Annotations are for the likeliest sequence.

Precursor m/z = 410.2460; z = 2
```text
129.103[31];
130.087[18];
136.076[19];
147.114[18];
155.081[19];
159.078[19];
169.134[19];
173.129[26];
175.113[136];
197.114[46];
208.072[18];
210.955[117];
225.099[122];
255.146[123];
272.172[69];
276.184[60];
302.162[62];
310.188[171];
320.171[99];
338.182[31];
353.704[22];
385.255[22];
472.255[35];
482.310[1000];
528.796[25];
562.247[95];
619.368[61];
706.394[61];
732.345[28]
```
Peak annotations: a2 = 173.13, SH internal = 225.10, y2-NH3 = 255.15, y2 = 272.17, y5 2+ = 310.19, b3-H2O = 320.17, b3 = 338.18, y6 2+ = 353.70, y3 = 385.26, y4 = 482.31, y5 = 619.37, y6 = 706.39
What it could be:
  ISHPLPR (confident)
Modified residues: none
Formula: C37H62N12O9
Monoisotopic mass: 818.4763 Da
Precursor mass error: +1.4 ppm
Intensity explained: 70%
Precursor neutral mass: 818.477 Da
Order not fixed by the main ion series: P6-R7

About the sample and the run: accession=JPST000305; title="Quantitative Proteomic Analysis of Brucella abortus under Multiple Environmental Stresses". This sample is of Brucella abortus origin. Sample details: strain: 104-M; material: cells. The protease here was trypsin. Analysis was carried out on Q Exactive.